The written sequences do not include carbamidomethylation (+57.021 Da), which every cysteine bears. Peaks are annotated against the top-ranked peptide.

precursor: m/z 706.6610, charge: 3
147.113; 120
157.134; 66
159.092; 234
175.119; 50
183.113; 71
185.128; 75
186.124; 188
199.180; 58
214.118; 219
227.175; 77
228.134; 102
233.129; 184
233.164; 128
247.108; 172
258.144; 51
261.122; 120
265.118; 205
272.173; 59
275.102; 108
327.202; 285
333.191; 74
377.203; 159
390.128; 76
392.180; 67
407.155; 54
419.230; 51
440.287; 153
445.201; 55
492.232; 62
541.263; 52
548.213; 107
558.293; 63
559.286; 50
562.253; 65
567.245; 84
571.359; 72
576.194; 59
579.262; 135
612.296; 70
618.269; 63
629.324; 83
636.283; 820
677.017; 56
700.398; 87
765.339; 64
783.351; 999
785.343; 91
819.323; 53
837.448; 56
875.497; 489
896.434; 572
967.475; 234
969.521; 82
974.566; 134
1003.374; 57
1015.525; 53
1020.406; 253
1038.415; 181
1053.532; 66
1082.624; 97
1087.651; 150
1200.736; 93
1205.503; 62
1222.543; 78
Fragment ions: {"y7": 783.351, "y6": 636.283, "y8": 896.434, "b8-H2O": 1020.406, "y9": 967.475, "immonium W": 159.092, "a2": 265.118, "b8": 1038.415, "y3": 377.203, "y5": 579.262, "y1": 147.113, "b2-H2O": 275.102, "int. NL": 228.134, "b9-H2O(2+)": 567.245, "b10": 1222.543, "b3-H2O": 390.128, "int. LA": 185.128, "y7(2+)": 392.180, "int. LA-CO": 157.134, "y7-H2O": 765.339, "y6-H2O": 618.269, "b10-NH3": 1205.503, "y4": 492.232, "int. KDSN": 445.201, "int. FGSD": 407.155, "b6-H2O": 819.323, "y2-H2O": 258.144}
Matches:
1. EYDWKDSNLALFGSDTEK (99%)
Calculated monoisotopic mass: 2116.9589 Da
Bonds covered: 9 of 17
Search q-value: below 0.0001
Protein's organism: Nematostella vectensis
Observed mass: 2116.961 Da
Residues whose order the peaks leave open: E1-N8, T16-E17
Looks chimeric with: NVIIVPGYGLAVAK, charge 2, m/z 707.43; its peaks: b2 214.118, b3 327.202, b4 440.287, y9 875.497, y10 974.566, y11 1087.651, y12 1200.736

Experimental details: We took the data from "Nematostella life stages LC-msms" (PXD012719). The analysed material came from Nematostella vectensis. Proteolytic enzyme: trypsin. Which instrument and fragmentation? Q Exactive and HCD.